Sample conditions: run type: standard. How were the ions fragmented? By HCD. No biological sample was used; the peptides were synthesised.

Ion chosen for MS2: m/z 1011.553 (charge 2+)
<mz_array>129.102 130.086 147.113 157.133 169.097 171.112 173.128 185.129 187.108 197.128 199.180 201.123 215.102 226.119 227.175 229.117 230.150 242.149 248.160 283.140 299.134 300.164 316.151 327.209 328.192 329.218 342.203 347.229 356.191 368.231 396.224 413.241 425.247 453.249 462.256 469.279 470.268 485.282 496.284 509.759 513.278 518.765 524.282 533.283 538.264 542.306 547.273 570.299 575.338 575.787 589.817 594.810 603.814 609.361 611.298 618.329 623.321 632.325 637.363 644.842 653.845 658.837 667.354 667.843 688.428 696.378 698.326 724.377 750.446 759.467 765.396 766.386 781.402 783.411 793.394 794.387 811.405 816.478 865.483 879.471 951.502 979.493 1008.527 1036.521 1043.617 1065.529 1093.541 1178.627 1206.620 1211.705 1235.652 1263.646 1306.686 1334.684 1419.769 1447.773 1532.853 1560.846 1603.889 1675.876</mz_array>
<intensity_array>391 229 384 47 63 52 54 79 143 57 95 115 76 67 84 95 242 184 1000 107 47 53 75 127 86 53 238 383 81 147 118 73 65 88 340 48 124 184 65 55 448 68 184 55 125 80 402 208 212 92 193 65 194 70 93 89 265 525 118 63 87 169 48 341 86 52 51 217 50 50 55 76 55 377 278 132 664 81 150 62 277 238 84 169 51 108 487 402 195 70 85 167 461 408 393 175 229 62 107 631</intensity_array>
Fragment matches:
- 147.113: y1
- 248.160: y2
- 347.229: y3
- 462.256: y4
- 575.338: y5
- 688.428: y6
- 759.467: y7
- 816.478: y8
- 1043.617: y11
- 1211.705: y13
- 171.112: b2
- 327.209: b3
- 513.278: b5
- 570.299: b6
- 667.354: b7
- 724.377: b8
- 811.405: b9
- 979.493: b11
- 1036.521: b12
- 518.765: b12^2
- 1093.541: b13
- 547.273: b13^2
- 1206.620: b14
- 603.814: b14^2
- 1263.646: b15
- 632.325: b15^2
- 1334.684: b16
- 667.843: b16^2
- 1447.773: b17
- 1560.846: b18
- 1675.876: b19
- 129.102: y1-H2O
- 130.086: y1-NH3
- 230.150: y2-H2O
- 329.218: y3-H2O
- 793.394: b9-H2O
- 794.387: b9-NH3
- 509.759: b12-H2O^2
- 538.264: b13-H2O^2
- 594.810: b14-H2O^2
- 623.321: b15-H2O^2
- 658.837: b16-H2O^2
- 879.471: b20-NH3^2
- 485.282: a5
- 542.306: a6
- 696.378: a8
- 783.411: a9
- 951.502: a11
- 1008.527: a12
- 1178.627: a14
- 1235.652: a15
- 1306.686: a16
- 1419.769: a17
- 1532.853: a18
- 157.133: internal-AL-CO
- 169.097: internal-PA
- 173.128: internal-VT-CO
- 185.129: internal-AL
- 187.108: internal-DV-CO
- 199.180: internal-LL-CO
- 201.123: internal-VT
- 215.102: internal-DV
- 226.119: internal-PAG
- 227.175: internal-LL
- 229.117: internal-LD
- 242.149: internal-LGA
- 283.140: internal-PAGG
- 299.134: internal-GPGS
- 316.151: internal-DVT
- 342.203: internal-LLD
- 396.224: internal-PAGGL
- 413.241: internal-ALLD
- 453.249: internal-PAGGLG
Best match: LGRGEGPGSPAGGLGALLDVTK
Reliability: 0.99
Runners-up: n/a
Modified residues: none; Theoretical neutral mass: 2021.0906 Da; Intensity explained: 86%; Cleavages seen: 18 of 21; Measured neutral mass: 2021.091 Da